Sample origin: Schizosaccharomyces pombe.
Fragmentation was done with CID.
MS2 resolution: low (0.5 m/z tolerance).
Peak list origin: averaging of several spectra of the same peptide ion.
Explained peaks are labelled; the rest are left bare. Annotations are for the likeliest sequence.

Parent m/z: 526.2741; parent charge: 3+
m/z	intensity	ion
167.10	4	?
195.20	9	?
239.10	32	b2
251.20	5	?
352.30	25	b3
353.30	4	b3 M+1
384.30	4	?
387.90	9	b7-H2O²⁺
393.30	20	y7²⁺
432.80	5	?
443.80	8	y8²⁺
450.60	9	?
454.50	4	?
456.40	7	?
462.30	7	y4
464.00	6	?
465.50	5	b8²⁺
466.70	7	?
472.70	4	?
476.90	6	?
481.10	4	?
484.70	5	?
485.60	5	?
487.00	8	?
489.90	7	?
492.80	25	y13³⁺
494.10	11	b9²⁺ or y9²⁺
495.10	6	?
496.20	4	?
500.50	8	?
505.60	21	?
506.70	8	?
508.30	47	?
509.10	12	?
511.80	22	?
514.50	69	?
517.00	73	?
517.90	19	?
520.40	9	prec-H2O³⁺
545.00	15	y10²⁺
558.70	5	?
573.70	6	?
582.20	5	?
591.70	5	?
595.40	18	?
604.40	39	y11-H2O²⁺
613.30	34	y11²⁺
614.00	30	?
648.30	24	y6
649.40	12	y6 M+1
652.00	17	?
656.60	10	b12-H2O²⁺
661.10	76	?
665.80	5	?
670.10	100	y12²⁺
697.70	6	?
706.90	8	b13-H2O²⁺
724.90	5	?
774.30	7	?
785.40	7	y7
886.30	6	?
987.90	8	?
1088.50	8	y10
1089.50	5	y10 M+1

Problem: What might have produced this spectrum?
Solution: THIHTTTHGELTTK (0.99)

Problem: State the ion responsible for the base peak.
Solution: That peak, m/z 670.10, is y12²⁺: the last 12 residues (IHTTTHGELTTK), charge 2+.

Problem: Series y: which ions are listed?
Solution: y4, y6, y7, y8, y10, y11, y12 and y13.

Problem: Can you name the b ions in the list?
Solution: b2, b3 and b8.

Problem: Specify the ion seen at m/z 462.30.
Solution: You are looking at y4 at m/z 462.30, which corresponds to the last 4 residues (LTTK), charge 1+.